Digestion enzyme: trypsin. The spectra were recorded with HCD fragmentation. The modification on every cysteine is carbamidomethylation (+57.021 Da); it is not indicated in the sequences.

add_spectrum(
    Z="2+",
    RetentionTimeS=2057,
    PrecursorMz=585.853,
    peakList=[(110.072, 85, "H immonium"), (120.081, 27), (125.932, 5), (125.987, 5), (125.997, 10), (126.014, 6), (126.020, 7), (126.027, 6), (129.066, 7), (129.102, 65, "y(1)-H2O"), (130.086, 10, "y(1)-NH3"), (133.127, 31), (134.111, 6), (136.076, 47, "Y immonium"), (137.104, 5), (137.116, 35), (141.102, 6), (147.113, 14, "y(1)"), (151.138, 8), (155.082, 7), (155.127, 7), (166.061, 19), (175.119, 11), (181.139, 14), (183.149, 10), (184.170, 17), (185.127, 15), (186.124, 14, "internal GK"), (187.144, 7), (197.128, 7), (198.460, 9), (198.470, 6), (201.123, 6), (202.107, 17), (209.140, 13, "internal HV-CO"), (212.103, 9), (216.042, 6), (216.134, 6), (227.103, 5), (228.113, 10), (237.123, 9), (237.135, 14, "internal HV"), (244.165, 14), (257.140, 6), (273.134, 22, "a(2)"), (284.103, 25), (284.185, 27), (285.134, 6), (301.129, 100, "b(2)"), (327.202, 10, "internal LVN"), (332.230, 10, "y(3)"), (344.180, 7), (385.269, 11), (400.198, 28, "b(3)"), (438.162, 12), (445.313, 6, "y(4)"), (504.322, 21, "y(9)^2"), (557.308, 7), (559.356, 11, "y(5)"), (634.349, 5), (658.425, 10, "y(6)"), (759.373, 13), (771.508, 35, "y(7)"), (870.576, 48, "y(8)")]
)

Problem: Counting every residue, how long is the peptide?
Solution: It has 10 residues.

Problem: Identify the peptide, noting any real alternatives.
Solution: YHVLVNLGKK (0.99)